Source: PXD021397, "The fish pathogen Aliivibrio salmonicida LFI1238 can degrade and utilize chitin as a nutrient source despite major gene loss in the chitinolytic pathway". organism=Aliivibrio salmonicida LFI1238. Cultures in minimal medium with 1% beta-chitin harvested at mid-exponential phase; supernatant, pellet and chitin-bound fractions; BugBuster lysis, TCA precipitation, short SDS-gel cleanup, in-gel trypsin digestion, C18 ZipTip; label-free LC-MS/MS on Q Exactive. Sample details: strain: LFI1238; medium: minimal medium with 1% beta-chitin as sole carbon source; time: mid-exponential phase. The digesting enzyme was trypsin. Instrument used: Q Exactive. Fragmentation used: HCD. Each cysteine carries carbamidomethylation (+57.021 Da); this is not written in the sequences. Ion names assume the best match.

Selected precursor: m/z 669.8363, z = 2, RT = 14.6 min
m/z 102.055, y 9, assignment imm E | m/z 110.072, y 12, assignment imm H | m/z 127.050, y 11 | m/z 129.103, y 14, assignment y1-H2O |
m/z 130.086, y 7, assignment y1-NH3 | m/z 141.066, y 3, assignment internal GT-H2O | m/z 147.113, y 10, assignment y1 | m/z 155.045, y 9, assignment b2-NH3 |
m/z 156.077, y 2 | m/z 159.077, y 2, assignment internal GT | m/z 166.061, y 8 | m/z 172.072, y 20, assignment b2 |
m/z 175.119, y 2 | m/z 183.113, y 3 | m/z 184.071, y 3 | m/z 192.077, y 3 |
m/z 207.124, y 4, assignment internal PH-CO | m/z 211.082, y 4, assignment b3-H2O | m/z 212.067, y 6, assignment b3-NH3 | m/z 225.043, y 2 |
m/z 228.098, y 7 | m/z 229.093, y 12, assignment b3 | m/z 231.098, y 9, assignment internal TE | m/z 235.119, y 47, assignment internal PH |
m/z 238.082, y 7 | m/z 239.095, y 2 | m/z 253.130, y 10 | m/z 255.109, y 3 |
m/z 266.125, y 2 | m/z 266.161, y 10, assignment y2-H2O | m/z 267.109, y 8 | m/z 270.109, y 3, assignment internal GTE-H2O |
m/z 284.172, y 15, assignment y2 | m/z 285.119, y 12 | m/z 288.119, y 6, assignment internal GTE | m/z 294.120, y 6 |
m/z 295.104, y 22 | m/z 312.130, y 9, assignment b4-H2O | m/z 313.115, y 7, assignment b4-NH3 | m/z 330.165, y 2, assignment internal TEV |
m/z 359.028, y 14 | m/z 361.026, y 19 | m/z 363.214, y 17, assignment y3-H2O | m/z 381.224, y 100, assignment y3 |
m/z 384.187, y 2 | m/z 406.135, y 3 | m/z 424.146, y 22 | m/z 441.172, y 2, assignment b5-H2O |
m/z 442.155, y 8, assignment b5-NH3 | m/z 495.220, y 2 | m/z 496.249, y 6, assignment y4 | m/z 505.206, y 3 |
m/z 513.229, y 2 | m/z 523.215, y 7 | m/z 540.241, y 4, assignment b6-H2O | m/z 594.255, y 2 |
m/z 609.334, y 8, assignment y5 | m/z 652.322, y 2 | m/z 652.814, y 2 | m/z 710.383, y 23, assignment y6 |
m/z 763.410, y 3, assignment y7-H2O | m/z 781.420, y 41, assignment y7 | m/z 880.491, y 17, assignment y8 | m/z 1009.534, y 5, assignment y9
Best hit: GNGTEVATLDPHK
How sure: secure, 99%
PTMs: none | Calculated mass: 1337.6575 Da | Mass error: +0.4 ppm | Intensity explained: 70% | Source protein: Oligopeptide transport system permease protein B (oppA, B6EH49) | Taxon: Aliivibrio salmonicida | Measured neutral mass: 1337.658 Da | Residues whose order the peaks leave open: G1-N2